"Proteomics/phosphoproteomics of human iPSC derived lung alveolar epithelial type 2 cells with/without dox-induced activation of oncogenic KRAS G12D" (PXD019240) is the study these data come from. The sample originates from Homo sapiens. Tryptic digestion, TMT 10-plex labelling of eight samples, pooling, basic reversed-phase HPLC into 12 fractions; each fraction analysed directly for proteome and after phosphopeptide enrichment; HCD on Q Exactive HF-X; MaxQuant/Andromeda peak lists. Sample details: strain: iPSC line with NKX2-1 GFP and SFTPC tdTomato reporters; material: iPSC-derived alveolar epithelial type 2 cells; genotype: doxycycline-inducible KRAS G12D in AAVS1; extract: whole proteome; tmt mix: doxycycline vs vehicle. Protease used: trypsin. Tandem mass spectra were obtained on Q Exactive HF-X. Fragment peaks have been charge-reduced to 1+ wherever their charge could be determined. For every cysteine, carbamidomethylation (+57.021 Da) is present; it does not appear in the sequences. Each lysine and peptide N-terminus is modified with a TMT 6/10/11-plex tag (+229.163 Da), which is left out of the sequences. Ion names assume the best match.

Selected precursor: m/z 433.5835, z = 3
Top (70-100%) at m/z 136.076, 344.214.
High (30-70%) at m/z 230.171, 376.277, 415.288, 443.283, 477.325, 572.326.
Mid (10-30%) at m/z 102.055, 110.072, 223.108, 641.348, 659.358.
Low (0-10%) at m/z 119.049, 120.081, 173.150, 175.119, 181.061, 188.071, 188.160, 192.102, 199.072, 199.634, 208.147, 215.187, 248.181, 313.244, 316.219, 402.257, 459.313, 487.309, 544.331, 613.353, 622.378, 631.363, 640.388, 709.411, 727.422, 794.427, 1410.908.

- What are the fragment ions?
  376.277,y1 +K
477.325,y2 +T
640.388,y3 +Y
727.422,y4 +S
344.214,b1 +N
443.283,b2 +V
572.326,b3 +E
659.358,b4 +S
459.313,y2-H2O
622.378,y3-H2O
709.411,y4-H2O
641.348,b4-H2O
316.219,a1
415.288,a2
544.331,a3
631.363,a4
102.055,imm. E
136.076,imm. Y
230.171,cleaved tag

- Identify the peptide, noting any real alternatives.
  NVESYTK [99%]

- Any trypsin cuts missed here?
  No site was missed.

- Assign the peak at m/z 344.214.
  Ion b1 is the peak at m/z 344.214: the first residue (N), charge 1+.